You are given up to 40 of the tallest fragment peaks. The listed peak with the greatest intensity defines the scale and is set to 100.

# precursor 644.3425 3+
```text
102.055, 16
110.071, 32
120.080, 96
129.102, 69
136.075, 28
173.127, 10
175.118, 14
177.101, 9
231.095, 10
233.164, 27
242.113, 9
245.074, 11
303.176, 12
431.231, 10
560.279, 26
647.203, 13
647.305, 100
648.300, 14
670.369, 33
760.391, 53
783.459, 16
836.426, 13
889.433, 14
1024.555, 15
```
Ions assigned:
mz,ion
647.305,y5
760.391,y6
670.369,b6
560.279,y4
102.055,imm E
783.459,b7
1024.555,b10-H2O
175.118,y1
889.433,y7
303.176,y2
431.231,y3
231.095,internal TE
Possible identities:
* KVDVEVISATELSEQQR	0.99
Modifications: none; Monoisotopic mass: 1930.0007 Da; Precursor mass error: +2.6 ppm; Explained intensity: 49%; Backbone bonds with an ion: 9 of 16; Taxon: Vibrio cholerae; Observed mass: 1930.006 Da; Stretches of unproven order: K1-V6, S8-T10

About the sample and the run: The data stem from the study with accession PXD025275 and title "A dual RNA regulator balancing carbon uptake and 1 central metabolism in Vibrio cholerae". Origin (species): Vibrio cholerae O1 biovar El Tor str. N16961. Co-immunoprecipitation proteomics to identify proteins binding the small protein VcdP in Vibrio cholerae. Wild-type cells carrying an empty vector control or a SPA-tagged VcdP over-expression plasmid were pulled down with anti-FLAG antibody, in three replicates each. Conditions of this sample: material: cell lysate immunoprecipitate; genotype: wild type with SPA-tagged vcdP over-expression plasmid; treatment: anti-FLAG pull-down; medium: LB; time: mid-log phase. Peptides were generated by digestion with trypsin. Recorded with HCD fragmentation (instrument: Q Exactive Plus).